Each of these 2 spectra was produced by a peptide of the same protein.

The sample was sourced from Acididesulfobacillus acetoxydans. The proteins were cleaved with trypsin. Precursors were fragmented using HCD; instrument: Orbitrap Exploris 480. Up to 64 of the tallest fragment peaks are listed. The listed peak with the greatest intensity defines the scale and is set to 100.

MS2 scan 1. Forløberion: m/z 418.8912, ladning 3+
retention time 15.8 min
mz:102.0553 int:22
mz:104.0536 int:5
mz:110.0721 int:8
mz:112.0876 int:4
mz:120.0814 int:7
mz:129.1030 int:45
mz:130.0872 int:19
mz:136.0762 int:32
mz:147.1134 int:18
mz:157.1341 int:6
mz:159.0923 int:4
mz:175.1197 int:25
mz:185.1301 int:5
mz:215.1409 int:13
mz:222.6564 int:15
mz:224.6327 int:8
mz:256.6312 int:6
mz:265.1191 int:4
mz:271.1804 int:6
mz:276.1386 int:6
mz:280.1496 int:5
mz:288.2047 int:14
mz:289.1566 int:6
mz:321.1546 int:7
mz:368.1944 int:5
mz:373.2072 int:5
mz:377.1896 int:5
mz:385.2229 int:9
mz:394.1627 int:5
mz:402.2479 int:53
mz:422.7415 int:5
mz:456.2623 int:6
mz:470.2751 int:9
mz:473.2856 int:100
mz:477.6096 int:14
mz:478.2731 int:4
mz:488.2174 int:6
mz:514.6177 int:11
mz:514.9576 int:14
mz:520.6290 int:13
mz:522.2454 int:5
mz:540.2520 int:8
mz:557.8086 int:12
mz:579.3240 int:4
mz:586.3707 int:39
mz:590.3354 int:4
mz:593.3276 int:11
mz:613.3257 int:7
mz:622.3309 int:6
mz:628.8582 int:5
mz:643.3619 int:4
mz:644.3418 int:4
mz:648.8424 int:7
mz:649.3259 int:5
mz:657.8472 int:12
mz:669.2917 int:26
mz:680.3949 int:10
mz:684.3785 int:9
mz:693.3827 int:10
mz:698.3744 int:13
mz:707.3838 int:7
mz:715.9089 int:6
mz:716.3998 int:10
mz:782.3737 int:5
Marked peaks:
* 175.1197 = y1 +R
* 288.2047 = y2 +L
* 402.2479 = y3 +N
* 473.2856 = y4 +A
* 586.3707 = y5 +L
* 276.1386 = b2 +M(+15.99)K
* 377.1896 = b3 +T
* 540.2520 = b4 +Y
* 669.2917 = b5 +E
* 782.3737 = b6 +L
* 271.1804 = y2-NH3
* 385.2229 = y3-NH3
* 456.2623 = y4-NH3
* 522.2454 = b4-H2O
* 157.1341 = internal LA-CO
* 185.1301 = internal LA
* 265.1191 = internal TY
* 394.1627 = internal TYE
* 102.0553 = immonium E
* 104.0536 = immonium M
* 112.0876 = immonium R-NH3
* 136.0762 = immonium Y
Best hit: M(+15.99)KTYELANLR (0.99)

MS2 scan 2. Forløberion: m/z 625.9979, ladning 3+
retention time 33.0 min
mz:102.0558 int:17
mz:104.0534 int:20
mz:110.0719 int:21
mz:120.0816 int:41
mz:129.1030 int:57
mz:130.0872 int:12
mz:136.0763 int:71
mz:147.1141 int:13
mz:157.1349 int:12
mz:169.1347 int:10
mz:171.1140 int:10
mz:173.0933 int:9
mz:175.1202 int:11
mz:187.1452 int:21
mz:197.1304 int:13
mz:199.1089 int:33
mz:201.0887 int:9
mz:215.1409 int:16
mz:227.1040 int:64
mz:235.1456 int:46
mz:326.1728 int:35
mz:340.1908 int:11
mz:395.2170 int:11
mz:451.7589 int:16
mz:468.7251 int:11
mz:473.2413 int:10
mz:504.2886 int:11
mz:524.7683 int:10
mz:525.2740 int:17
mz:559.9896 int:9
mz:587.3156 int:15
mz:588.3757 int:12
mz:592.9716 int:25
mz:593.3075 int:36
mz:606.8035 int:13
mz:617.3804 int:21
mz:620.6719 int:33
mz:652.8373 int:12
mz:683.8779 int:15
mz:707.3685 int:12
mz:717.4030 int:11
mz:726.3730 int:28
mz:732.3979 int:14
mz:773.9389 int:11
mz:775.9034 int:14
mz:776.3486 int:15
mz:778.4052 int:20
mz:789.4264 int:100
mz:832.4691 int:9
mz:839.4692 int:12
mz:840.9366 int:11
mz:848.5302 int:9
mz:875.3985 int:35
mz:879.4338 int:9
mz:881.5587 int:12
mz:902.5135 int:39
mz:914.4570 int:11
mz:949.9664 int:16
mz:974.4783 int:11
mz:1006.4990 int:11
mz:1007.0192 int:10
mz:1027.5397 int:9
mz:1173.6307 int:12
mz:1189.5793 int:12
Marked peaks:
* 175.1202 = y1 +R
* 504.2886 = y4 +NSK
* 617.3804 = y5 +L
* 732.3979 = y6 +D
* 789.4264 = y7 +G
* 395.2170 = y7 2+
* 902.5135 = y8 +I
* 451.7589 = y8 2+
* 1173.6307 = y11 +GDV
* 587.3156 = y11 2+
* 652.8373 = y12 2+ +M
* 726.3730 = y13 2+ +F
* 775.9034 = y14 2+ +V
* 592.9716 = y16 3+ +PE
* 197.1304 = b2 +VP
* 326.1728 = b3 +E
* 875.3985 = b8
* 974.4783 = b9 +V
* 169.1347 = a2
* 473.2413 = internal PEVF
* 102.0558 = immonium E
* 104.0534 = immonium M
* 120.0816 = immonium F
* 593.3075 = y16 3+ M+1
Best hit: VPEVFMGDVIGDLNSKR (0.99)

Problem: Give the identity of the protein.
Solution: Elongation factor G (DEACI_2069, A0A8S0VWZ4).

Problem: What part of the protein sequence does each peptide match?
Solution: MKTYELANLR (1-10), VPEVFMGDVIGDLNSKR (588-604).

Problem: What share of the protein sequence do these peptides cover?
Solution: 27/673 residues (4%).